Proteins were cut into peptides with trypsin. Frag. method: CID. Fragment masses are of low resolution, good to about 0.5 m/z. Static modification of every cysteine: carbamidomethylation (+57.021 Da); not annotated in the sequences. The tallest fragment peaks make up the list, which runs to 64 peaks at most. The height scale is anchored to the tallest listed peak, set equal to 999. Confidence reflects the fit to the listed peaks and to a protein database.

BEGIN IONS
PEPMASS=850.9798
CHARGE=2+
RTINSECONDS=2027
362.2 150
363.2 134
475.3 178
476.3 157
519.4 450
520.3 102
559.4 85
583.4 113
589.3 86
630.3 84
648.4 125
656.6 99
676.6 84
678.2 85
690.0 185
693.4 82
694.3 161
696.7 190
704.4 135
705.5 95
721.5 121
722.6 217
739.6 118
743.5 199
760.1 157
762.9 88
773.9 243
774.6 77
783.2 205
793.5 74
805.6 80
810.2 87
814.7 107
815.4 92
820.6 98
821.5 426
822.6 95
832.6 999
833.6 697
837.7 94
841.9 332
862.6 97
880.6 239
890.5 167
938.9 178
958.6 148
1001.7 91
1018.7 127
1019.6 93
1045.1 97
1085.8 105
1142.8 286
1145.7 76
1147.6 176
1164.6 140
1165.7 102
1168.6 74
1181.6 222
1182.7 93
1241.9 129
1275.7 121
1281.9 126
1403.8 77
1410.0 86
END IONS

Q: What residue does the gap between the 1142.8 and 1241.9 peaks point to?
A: The difference is 99.1, which corresponds to valine (V), residue mass 99.1.

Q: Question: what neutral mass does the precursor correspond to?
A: Neutral mass = 2 × (m/z − 1.00728) = 1699.945 Da.

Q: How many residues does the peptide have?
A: It contains 14 residues.

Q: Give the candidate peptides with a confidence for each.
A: SK(+8)VHVFDHPLIQHK(+8) (confidence 99%)

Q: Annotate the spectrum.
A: 743.5: y6 | 880.6: y7 | 1142.8: y9 | 1241.9: y10 | 690.0: y11(2+) | 739.6: y12(2+) | 559.4: b5 | 821.5: b7 | 958.6: b8 | 1168.6: b10 | 1281.9: b11 | 1410.0: b12 | 519.4: b9-H2O(2+) | 793.5: a7 | 841.9: precursor-H2O(2+) | 822.6: b7 isotope

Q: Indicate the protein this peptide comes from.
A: Uracil phosphoribosyltransferase (upp, A6QIV6), residues 2 to 15.